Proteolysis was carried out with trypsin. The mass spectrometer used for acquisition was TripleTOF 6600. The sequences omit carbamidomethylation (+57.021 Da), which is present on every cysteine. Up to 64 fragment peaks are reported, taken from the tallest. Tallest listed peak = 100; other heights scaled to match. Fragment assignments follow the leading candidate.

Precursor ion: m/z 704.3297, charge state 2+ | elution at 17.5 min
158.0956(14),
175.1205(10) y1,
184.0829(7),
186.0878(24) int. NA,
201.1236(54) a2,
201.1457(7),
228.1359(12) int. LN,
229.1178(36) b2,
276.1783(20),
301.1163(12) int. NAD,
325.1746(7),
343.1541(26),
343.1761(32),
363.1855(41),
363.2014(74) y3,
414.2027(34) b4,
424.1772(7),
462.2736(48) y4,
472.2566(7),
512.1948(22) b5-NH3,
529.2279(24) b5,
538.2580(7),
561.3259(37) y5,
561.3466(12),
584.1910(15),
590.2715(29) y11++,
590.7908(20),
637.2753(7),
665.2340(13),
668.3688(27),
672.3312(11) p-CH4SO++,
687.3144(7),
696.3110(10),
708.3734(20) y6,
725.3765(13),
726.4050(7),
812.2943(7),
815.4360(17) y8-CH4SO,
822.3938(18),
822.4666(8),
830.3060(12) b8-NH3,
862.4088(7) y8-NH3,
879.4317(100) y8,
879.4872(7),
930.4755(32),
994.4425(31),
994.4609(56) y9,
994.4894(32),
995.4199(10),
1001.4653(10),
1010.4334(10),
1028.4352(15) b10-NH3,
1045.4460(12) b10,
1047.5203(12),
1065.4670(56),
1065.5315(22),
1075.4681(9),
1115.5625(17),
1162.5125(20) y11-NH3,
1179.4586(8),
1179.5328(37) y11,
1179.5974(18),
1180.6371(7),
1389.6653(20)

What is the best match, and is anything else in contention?
DLNADGNM(+15.99)VVSTR
Posterior probability: 0.99

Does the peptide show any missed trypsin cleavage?
There are none.

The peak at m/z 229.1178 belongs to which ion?
You are looking at b2 at m/z 229.1178, which corresponds to the first 2 residues (DL), charge 1+.